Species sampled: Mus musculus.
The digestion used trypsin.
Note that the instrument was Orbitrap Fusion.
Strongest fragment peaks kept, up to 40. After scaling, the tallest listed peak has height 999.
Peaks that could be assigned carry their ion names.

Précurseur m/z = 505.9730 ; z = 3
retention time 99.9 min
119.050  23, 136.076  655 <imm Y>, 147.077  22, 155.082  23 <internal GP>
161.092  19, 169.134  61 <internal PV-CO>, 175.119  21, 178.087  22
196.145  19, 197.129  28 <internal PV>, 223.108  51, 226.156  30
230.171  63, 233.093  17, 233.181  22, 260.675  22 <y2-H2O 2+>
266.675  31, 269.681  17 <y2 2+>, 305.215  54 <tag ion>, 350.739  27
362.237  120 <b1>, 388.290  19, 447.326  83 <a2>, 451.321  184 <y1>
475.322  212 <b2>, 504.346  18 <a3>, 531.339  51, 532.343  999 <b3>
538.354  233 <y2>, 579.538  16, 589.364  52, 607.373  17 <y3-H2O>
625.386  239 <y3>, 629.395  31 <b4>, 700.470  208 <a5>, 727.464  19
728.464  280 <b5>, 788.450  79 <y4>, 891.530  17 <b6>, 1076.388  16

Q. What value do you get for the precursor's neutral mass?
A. Neutral mass = 3 × (m/z − 1.00728) = 1514.897 Da.

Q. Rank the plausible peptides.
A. (tmtpro)-GIGPVYSSK(tmtpro)
Assignment confidence: confident, 99%

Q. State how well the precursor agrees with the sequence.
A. Theoretical m/z = 505.9724, thus error = +1.2 ppm.

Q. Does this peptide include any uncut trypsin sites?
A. Missed sites: 0.

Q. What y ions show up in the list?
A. y1, y2, y3 and y4.